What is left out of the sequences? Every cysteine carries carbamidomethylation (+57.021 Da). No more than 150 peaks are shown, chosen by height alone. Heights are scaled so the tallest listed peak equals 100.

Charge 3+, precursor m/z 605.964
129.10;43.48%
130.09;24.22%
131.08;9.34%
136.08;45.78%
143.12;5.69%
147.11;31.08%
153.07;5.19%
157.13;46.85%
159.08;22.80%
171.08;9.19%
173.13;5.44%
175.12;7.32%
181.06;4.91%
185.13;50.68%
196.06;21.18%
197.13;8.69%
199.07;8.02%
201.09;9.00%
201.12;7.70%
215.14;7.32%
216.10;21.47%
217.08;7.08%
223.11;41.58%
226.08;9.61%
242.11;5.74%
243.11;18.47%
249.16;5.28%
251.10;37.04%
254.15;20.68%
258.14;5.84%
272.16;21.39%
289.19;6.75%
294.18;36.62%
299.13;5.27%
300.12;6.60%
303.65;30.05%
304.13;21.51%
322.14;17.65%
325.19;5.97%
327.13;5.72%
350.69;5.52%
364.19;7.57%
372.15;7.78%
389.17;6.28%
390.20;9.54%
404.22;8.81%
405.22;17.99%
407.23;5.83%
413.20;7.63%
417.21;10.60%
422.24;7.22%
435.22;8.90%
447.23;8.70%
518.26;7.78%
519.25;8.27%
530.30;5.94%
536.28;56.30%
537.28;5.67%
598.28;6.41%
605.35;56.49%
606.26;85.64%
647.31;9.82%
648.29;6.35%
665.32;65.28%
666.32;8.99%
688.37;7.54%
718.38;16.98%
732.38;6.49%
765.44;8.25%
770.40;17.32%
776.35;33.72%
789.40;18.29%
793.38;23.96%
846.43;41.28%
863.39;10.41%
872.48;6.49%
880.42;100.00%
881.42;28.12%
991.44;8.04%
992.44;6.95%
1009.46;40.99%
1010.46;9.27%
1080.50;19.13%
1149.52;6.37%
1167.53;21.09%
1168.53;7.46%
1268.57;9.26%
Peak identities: y1 = 147.11; y2 = 294.18; y3 = 422.24; y4 = 536.28; y5 = 665.32; y6 = 793.38; y7 = 880.42; y8 = 1009.46; y9 = 1080.50; y10 = 1167.53; y11 = 1268.57; b2 = 185.13; b3 = 272.16; b4 = 435.22; y1-H2O = 129.10; y1-NH3 = 130.09; y3-NH3 = 405.22; y4-NH3 = 519.25; y5-H2O = 647.31; y5-NH3 = 648.29; y6-NH3 = 776.35; y7-NH3 = 863.39; y8-H2O = 991.44; y10-H2O = 1149.52; b3-H2O = 254.15; b4-H2O = 417.21; b5-H2O = 530.30; b7-H2O = 718.38; b8-H2O = 789.40; a2 = 157.13; internal AS-CO = 131.08; internal AS = 159.08; internal LT-H2O = 197.13; internal ES-H2O = 199.07; internal AE = 201.09; internal LT = 215.14; internal SQ = 216.10; internal ES = 217.08; internal SY-CO = 223.11; internal NQ = 243.11; internal SY = 251.10; internal ASY-H2O = 304.13; internal ASY = 322.14; internal SYL = 364.19; internal QEN = 372.15; Y immonium = 136.08; y4 isotope = 537.28; y5 isotope = 666.32; y7 isotope = 881.42; y8 isotope = 1010.46; y10 isotope = 1168.53
Peptide candidates:
  LASYLTSAESQENQFK (confident)
Calculated monoisotopic mass: 1814.8687 Da | Explained intensity: 71% | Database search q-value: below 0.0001 | Source protein: Maltose/maltodextrin ABC transporter, sugar-binding protein MalX (malX, Q8DT28) | Position in protein: 314-329 | Protein's organism: Streptococcus mutans | Order taken from the database: L1-A2

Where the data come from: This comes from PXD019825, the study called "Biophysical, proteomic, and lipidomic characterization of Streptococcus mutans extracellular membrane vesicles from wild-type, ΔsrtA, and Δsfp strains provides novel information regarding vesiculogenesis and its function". The origin of the sample is Streptococcus mutans serotype C. Protease for the digest: trypsin. The experiment used Q Exactive HF as its mass spectrometer.